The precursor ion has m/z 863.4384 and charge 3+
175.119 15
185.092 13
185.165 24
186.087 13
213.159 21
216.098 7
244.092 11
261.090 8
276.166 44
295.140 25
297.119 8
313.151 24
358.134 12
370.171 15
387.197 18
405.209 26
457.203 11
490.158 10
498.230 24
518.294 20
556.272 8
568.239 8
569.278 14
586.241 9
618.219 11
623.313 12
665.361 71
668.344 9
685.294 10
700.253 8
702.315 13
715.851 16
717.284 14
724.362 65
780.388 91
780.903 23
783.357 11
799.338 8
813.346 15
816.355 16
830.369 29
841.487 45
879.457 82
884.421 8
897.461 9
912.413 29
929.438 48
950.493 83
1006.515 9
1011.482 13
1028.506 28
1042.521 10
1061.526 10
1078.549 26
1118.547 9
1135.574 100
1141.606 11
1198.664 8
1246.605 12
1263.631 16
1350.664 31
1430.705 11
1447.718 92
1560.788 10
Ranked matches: {"LVMENDQVVLPSQGQAVDFLETR": "99%"}
Modifications: none
Molecular formula: C112H182N30O38S
Precursor error: -0.7 ppm
Explained intensity: 85%
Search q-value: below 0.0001
Neutral mass: 2587.293 Da
Order not shown by the fragments: L1-V2, M3-D6
Assignments: 175.119 -> y(1), 185.092 -> PS internal, 185.165 -> a(2), 186.087 -> QG internal, 213.159 -> b(2), 216.098 -> SQ internal, 244.092 -> EN internal, 261.090 -> ME internal, 276.166 -> y(2), 295.140 -> PSQ-H2O internal, 313.151 -> PSQ internal, 358.134 -> NDQ internal, 370.171 -> PSQG internal, 387.197 -> y(3)-H2O, 405.209 -> y(3), 457.203 -> NDQV internal, 490.158 -> MEND internal, 498.230 -> PSQGQ internal, 518.294 -> y(4), 569.278 -> b(5)-H2O, 623.313 -> y(11)-H2O 2+, 665.361 -> y(5), 702.315 -> b(6), 715.851 -> y(13)-NH3 2+, 724.362 -> y(13) 2+, 780.388 -> y(6), 780.903 -> y(14) 2+, 813.346 -> b(7)-NH3, 830.369 -> b(7), 879.457 -> y(7), 912.413 -> b(8)-NH3, 929.438 -> b(8), 950.493 -> y(8), 1011.482 -> b(9)-NH3, 1028.506 -> b(9), 1061.526 -> y(9)-NH3, 1078.549 -> y(9), 1118.547 -> y(10)-NH3, 1135.574 -> y(10), 1246.605 -> y(11)-NH3, 1263.631 -> y(11), 1350.664 -> y(12), 1447.718 -> y(13), 1560.788 -> y(14)

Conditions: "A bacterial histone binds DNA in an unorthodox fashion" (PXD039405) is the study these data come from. Experimental condition: organism: Bdellovibrio bacteriovorus; material: cells; extract: whole cell extract; method: Q Exactive, HCD, 120 min gradient. Digestion was done with trypsin. Fragmented using HCD.